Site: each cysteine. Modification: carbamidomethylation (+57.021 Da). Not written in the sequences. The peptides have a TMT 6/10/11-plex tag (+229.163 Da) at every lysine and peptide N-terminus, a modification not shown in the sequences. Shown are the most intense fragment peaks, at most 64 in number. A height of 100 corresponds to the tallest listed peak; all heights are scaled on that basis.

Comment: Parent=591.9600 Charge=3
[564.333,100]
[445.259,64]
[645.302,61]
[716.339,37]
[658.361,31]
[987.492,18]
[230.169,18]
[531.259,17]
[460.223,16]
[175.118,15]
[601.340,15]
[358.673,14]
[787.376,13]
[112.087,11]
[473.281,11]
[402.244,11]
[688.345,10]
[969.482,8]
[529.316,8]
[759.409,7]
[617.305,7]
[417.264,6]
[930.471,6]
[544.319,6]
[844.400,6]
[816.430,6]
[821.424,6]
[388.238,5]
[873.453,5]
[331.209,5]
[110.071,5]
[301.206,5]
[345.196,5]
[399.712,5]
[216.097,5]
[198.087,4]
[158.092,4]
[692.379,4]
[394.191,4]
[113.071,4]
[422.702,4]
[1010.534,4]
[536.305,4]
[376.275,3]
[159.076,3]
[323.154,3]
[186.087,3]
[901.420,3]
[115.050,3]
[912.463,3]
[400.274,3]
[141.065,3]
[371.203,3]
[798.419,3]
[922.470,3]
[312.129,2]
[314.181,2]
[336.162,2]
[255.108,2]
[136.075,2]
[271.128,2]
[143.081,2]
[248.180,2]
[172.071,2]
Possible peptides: {"DDANAAGGGGTGGAAAGVR": "99%"}
Modified residues: only the fixed ones; Error: -1.3 ppm; Explained intensity: 60%; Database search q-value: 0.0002; Protein: PAS domain-containing protein (CHLRE_10g427850v5, A0A2K3D9L6); Residues: 2387-2405; Taxon: Chlamydomonas reinhardtii; Precursor neutral mass: 1772.858 Da
Peak labels:
175.118 y1 +R
331.209 y3 +GV
402.244 y4 +A
473.281 y5 +A
544.319 y6 +A
601.340 y7 +G
658.361 y8 +G
759.409 y9 +T
816.430 y10 +G
873.453 y11 +G
930.471 y12 +G
987.492 y13 +G
345.196 b1 +D
460.223 b2 +D
531.259 b3 +A
645.302 b4 +N
716.339 b5 +A
787.376 b6 +A
844.400 b7 +G
901.420 b8 +G
158.092 y1-NH3
314.181 y3-NH3
371.203 y9-H2O++
798.419 y10-H2O
399.712 y10-H2O++
912.463 y12-H2O
969.482 y13-H2O
617.305 a4
688.345 a5
115.050 internal-GG
141.065 internal-GT-H2O
143.081 internal-AA
159.076 internal-GT
172.071 internal-GGG
186.087 internal-AN
198.087 internal-GGT-H2O
216.097 internal-GGT
112.087 imm. R-NH3
230.169 whole tag

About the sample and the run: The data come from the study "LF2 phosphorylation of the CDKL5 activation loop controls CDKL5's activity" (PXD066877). organism=Chlamydomonas reinhardtii. Sample conditions: method: TMT 6-plex, Q Exactive Plus. Digestion protease: trypsin. Fragment ions were generated by HCD.